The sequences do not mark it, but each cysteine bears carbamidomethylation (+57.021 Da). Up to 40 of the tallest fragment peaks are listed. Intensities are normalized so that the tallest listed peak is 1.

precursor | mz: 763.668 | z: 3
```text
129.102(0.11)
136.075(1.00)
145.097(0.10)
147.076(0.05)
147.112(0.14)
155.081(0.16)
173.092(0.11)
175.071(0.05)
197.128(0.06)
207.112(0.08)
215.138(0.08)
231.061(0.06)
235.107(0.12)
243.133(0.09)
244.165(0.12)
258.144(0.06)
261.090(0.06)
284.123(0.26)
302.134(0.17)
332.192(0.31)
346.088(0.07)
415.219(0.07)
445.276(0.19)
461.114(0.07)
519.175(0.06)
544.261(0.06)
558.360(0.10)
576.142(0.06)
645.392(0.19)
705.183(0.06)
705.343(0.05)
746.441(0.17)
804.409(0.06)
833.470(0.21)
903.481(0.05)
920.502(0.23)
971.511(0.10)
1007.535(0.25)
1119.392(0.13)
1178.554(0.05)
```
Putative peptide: ATELEDDDDDYSSSTSLLGQK - high, 99%
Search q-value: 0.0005; Cleavage: one end was not made by the enzyme; Residues the ladder does not order: A1-T2, G19-Q20
Labelled peaks: 136.075 [immonium Y]; 332.192 [y3]; 284.123 [b3-H2O]; 1007.535 [y10]; 920.502 [y9]; 833.470 [y8]; 645.392 [y6]; 445.276 [y4]; 746.441 [y7]; 302.134 [b3]; 155.081 [b2-H2O]; 147.112 [y1]; 1119.392 [b10]; 173.092 [b2]; 129.102 [y1-H2O]; 145.097 [a2]; 558.360 [y5]; 243.133 [internal-EL]; 215.138 [internal-EL-CO]; 461.114 [internal-DDDD]; 346.088 [internal-DDD]; 415.219 [b4]; 231.061 [internal-DD]; 258.144 [y2-NH3]; 544.261 [b5]; 175.071 [internal-SS]; 147.076 [internal-SS-CO]; 903.481 [y9-NH3]

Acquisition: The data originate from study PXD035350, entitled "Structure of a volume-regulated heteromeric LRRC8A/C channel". Organisms in this study: Homo sapiens and Mus musculus. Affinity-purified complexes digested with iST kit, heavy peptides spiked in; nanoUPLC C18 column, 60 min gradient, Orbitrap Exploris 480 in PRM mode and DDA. The digest was prepared with trypsin. The data come from Orbitrap Exploris 480.